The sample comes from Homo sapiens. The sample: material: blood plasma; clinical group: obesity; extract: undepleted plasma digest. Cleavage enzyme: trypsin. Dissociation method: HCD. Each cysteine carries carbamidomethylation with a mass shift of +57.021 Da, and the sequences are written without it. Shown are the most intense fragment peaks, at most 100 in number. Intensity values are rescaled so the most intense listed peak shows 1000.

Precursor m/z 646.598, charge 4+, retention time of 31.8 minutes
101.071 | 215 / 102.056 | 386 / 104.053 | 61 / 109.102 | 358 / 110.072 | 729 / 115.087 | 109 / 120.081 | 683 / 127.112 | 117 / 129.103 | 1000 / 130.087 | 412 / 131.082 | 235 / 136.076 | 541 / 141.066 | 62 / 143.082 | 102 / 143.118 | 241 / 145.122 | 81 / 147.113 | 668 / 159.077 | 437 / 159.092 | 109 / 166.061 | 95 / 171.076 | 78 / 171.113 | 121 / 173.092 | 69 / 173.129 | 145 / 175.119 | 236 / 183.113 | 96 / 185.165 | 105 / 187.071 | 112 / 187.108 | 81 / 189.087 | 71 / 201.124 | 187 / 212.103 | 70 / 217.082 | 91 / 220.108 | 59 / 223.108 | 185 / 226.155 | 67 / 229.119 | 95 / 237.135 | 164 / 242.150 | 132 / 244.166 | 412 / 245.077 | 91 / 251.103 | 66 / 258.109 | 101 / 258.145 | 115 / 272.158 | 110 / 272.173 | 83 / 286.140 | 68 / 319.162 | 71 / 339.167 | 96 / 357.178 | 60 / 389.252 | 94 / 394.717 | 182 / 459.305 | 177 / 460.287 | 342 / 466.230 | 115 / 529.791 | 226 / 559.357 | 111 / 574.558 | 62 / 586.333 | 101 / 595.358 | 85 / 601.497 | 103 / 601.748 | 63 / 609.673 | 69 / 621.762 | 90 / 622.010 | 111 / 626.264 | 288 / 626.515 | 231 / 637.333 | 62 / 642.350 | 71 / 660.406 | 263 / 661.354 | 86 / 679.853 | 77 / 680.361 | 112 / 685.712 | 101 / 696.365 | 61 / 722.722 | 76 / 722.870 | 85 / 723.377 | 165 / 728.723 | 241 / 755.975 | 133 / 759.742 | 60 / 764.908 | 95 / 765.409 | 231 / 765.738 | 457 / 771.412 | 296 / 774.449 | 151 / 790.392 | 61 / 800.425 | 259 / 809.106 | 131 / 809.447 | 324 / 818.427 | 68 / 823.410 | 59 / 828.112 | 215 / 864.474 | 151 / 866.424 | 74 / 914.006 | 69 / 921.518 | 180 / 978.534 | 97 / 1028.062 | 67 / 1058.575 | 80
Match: TGLQEVEVKAAVYHHFISDGVRK 0.99
Modifications: none | Molecular formula: C116H183N33O34 | Intensity explained: 61% | Cleavages seen: 16 of 22 | Taxon: Homo sapiens | Measured neutral mass: 2582.363 Da | Residues whose order the peaks leave open: A11-V12, Y13-H14, I17-D19, G20-R22
Assignments: 147.113 is y1 +K | 459.305 is y4 +GVR | 774.449 is y7 +ISD | 921.518 is y8 +F | 1058.575 is y9 +H | 529.791 is y9(2+) | 679.853 is y11(2+) +YH | 764.908 is y13(2+) +AV | 800.425 is y14(2+) +A | 864.474 is y15(2+) +K | 914.006 is y16(2+) +V | 609.673 is y16(3+) | 978.534 is y17(2+) +E | 1028.062 is y18(2+) +V | 685.712 is y18(3+) | 728.723 is y19(3+) +E | 771.412 is y20(3+) +Q | 809.106 is y21(3+) +L | 828.112 is y22(3+) +G | 159.077 is b2 +TG | 272.158 is b3 +L | 129.103 is y1-H2O | 130.087 is y1-NH3 | 141.066 is b2-H2O | 131.082 is a2 | 244.166 is a3 | 115.087 is internal-AA-CO | 143.082 is internal-AA | 143.118 is internal-GL-CO | 171.113 is internal-GL | 173.129 is internal-IS-CO | 183.113 is internal-IS-H2O | 201.124 is internal-IS | 229.119 is internal-EV | 242.150 is internal-LQ | 258.109 is internal-QE | 339.167 is internal-QEV-H2O | 357.178 is internal-QEV | 101.071 is imm Q | 102.056 is imm E | 110.072 is imm H | 120.081 is imm F | 136.076 is imm Y | 680.361 is y11(2+) isotope | 809.447 is y21(3+) isotope